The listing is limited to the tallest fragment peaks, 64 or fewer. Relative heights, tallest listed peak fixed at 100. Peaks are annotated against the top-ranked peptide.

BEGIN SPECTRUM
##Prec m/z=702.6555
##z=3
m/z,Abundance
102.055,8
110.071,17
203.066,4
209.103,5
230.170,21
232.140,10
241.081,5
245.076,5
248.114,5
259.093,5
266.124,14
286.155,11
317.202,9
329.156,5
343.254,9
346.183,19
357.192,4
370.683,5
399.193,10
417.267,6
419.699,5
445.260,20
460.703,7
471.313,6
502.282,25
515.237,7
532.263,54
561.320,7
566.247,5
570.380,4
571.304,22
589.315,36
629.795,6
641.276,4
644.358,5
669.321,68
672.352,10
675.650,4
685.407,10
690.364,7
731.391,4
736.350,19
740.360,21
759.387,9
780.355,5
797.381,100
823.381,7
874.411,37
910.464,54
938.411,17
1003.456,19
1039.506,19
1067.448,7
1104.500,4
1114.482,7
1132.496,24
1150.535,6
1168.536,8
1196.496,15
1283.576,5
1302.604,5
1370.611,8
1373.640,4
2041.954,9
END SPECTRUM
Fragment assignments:
- immonium E, 102.055
- immonium H, 110.071
- internal SD, 203.066
- internal AH, 209.103
- intact tag, 230.170
- y2+, 232.140
- internal EE-H2O, 241.081
- internal DE, 245.076
- internal EE, 259.093
- internal GAH, 266.124
- b1+, 317.202
- y3-NH3+, 329.156
- y3+, 346.183
- y6++, 370.683
- y7++, 399.193
- a2+, 417.267
- b2+, 445.260
- b3+, 502.282
- y4-NH3+, 515.237
- y4+, 532.263
- a4+, 561.320
- b4-H2O+, 571.304
- b4+, 589.315
- y5+, 669.321
- b5-CH4SO+, 672.352
- b5+, 736.350
- y6+, 740.360
- b6-CH4SO+, 759.387
- y7-NH3+, 780.355
- y7+, 797.381
- b6+, 823.381
- b7-CH4SO+, 874.411
- y8+, 910.464
- b7+, 938.411
- b8-CH4SO+, 1003.456
- y9+, 1039.506
- b8+, 1067.448
- b9-CH4SO+, 1132.496
- y10-H2O+, 1150.535
- b9+, 1196.496
- y11+, 1283.576
- b11-CH4SO+, 1302.604
- y12+, 1370.611
- b12-CH4SO+, 1373.640
Likeliest peptide: [+229.1629]-SQGSM[+15.9949]SDEELGAHWNGR, 0.99
Calculated mass: 2104.9435 Da
Precursor error: +0.5 ppm
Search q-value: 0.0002
Organism: Canis lupus
Neutral mass: 2104.945 Da

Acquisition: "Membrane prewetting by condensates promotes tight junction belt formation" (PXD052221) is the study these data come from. Sample species: Canis lupus familiaris. Conditions of this sample: strain: MDCK-II. Digested with trypsin. The instrument was Orbitrap Fusion Lumos.